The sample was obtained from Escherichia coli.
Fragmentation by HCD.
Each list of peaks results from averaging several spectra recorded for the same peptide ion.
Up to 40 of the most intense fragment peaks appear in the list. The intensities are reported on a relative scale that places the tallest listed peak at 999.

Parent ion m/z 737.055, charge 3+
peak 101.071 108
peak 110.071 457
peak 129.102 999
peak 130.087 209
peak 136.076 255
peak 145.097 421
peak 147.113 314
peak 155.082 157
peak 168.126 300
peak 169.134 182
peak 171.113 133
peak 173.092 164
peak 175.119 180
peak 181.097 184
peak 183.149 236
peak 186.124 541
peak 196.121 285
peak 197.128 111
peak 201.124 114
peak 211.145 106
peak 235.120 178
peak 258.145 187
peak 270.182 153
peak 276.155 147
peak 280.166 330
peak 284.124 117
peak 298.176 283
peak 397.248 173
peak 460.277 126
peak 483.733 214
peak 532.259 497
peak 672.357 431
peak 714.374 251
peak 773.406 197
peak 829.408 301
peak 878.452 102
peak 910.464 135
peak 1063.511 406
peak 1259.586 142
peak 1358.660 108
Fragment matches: 147.113 (y1) | 276.155 (y2) | 460.277 (y4) | 672.357 (y6) | 773.406 (y7) | 910.464 (y8) | 1259.586 (y11) | 1358.660 (y12) | 173.092 (b2) | 129.102 (y1-18) | 130.087 (y1-17) | 258.145 (y2-18) | 155.082 (b2-18) | 145.097 (a2) | 186.124 (internal GK) | 201.124 (internal TV) | 280.166 (internal PTV-18) | 284.124 (internal PDA) | 298.176 (internal PTV) | 397.248 (internal PTVV) | 110.071 (imm H) | 136.076 (imm Y)
Assignment: TAPGKPTVVVDYAHTPDALEK
Confidence in the match: high, 99%
Modified residues: none | Elemental formula: C99H157N25O32 | Intensity explained: 60% | Source protein: UDP-N-acetylmuramoyl-L-alanyl-D-glutamate--2,6-diaminopimelate ligase (murE, P22188) | Residues: 347-367 | Species: Escherichia coli